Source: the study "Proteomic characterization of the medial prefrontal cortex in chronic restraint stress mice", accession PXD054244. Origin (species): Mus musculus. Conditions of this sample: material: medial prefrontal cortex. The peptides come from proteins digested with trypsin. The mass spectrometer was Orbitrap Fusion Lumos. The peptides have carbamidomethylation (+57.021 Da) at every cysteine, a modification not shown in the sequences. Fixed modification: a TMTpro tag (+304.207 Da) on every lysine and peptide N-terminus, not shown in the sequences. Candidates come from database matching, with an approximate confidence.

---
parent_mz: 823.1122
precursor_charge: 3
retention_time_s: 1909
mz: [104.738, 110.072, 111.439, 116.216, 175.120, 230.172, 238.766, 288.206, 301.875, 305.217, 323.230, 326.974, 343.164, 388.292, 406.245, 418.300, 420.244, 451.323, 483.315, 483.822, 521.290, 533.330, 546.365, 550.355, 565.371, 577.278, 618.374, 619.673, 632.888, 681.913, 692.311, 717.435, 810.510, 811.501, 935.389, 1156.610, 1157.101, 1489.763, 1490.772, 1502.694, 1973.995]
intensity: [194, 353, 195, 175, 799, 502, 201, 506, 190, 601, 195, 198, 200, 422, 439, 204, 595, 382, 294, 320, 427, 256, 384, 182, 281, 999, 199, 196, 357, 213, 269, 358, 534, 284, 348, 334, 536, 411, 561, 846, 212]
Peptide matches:
#1 DLKPSNVAVNEDCELR (firm)
Molecular formula: C92[13C]14H177N25[15N]4O35S
Theoretical neutral mass: 2466.3034 Da
Error: +4.6 ppm
Cleavages seen: 10 of 15
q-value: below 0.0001
Protein match: Mitogen-activated protein kinase 11 (Mapk11, Q9WUI1)
Protein positions: 150-165
Species: Mus musculus
Precursor neutral mass: 2466.315 Da
Order not fixed by the main ion series: P4-V7, N10-E11, C13-E14
Interpreted peaks:
175.120 → y1
288.206 → y2
305.217 → intact tag
343.164 → int. VNE
420.244 → b1
483.315 → b3^2
483.822 → b3^2 13C
533.330 → b2
577.278 → y4
681.913 → b7^2
692.311 → y5
717.435 → b8^2
935.389 → y7
1502.694 → y13